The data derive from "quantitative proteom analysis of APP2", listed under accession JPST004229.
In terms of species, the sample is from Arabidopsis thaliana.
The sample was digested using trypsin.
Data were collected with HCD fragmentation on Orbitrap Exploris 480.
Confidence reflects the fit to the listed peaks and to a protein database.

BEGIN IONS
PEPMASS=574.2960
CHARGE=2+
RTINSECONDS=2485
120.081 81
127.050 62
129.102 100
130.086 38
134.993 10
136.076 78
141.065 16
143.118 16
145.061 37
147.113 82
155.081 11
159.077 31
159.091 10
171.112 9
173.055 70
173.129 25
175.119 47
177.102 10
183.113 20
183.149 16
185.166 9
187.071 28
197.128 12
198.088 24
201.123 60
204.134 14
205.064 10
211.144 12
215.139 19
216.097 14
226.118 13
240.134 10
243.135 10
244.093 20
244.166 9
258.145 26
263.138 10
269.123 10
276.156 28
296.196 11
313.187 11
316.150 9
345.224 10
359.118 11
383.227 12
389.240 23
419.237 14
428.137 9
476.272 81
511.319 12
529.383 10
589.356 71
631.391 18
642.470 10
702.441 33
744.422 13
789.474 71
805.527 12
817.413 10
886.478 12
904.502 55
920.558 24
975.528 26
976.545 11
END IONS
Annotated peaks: y1-H2O (129.10), y1 (147.11), y4 (476.27), y7 (789.47), y5 (589.36), b2 (173.06), int. SL (201.12), y8 (904.50), y1-NH3 (130.09), a2 (145.06), y6 (702.44), int. DA-CO (159.08), int. DA (187.07), y2 (276.16), y2-H2O (258.15), y9 (975.53), int. SL-CO (173.13), y3 (389.24), b3 (244.09), int. SL-H2O (183.11), int. LE-CO (215.14), a3 (216.10), b4 (359.12), int. LE (243.14), b5-H2O (428.14), int. DSL (316.15)
Assignment: GDADSLLSLEK
Reliability: 99%
Modified residues: none
Monoisotopic mass: 1146.5768 Da
Precursor mass error: +0.5 ppm
Share of listed intensity explained: 59%
Protein match: Photosynthetic NDH subunit of subcomplex B 1, chloroplastic (PNSB1, Q9S9N6)
Residues: 323-333
Species: Arabidopsis thaliana
Measured neutral mass: 1146.577 Da
Stretches of unproven order: G1-D2